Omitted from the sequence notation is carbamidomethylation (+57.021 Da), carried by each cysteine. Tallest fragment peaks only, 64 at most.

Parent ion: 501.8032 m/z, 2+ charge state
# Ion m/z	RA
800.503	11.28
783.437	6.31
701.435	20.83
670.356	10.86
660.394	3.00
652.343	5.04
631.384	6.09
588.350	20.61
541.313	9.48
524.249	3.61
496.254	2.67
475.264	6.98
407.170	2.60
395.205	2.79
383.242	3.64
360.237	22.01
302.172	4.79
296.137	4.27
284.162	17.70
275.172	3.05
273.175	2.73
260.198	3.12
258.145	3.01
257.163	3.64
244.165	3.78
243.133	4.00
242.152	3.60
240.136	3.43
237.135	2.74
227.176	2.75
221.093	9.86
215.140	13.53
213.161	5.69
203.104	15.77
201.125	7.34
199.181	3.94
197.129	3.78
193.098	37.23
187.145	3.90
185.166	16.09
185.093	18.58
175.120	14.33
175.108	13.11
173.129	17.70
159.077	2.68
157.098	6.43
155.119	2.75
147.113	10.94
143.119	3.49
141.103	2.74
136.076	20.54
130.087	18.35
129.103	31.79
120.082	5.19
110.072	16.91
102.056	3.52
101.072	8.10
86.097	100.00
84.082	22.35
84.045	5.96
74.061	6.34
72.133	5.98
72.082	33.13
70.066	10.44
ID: TTVIIDGKR
Confidence in the match: 99%
Alternative assignments: none
Mods: none; Elemental formula: C43H79N13O14; Mass error: +4.9 ppm; Bonds covered: 6 of 8; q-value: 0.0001; Measured neutral mass: 1001.592 Da; Order taken from the database: G7-K8
Peak identities: imm V (72.082); a1 (74.061); imm K-NH3 (84.082); imm L/I (86.097); int. TV-CO (173.129); a2 (175.108); y1 (175.120); b2-H2O (185.093); int. VI-CO (185.166); int. II-CO (199.181); int. TV (201.125); b2 (203.104); int. VI (213.161); int. II (227.176); b3-H2O (284.162); b3 (302.172); y3 (360.237); y4 (475.264); y5 (588.350); y6 (701.435); y7 (800.503)

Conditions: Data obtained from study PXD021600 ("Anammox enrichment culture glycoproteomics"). The study's record names Candidatus Kuenenia stuttgartensis and Candidatus Brocadia sapporoensis. Cleavage enzyme: trypsin. Mass spectrometer Q Exactive, fragmentation HCD.